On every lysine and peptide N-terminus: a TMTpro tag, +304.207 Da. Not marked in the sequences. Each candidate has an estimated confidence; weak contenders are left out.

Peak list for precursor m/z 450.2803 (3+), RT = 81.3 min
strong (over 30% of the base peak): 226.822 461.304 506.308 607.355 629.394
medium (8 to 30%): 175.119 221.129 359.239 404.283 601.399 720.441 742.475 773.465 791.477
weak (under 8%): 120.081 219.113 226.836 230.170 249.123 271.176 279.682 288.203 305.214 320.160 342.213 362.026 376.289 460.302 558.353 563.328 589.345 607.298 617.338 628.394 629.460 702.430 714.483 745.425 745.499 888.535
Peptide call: VGPALTFALR - 99%
Elemental formula: C57[13C]7H106N14[15N]2O15 | Cleavages seen: 9 of 9 | Precursor neutral mass: 1347.819 Da | Stretches of unproven order: none
Ions assigned: F immonium 120.081, y1 175.119, FA internal 219.113, TF-CO internal 221.129, TF internal 249.123, y2-NH3 271.176, y2 288.203, intact tag 305.214, TFA internal 320.160, y3-NH3 342.213, y3 359.239, a1 376.289, b1 404.283, b2 461.304, y4 506.308, b3 558.353, y5-H2O 589.345, a4 601.399, y5 607.355, b4 629.394, y6-H2O 702.430, a5 714.483, y6 720.441, b5 742.475, y7-H2O 773.465, y7 791.477, y8 888.535

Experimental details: Protein digestion was performed with trypsin. Which instrument? Orbitrap Fusion Lumos.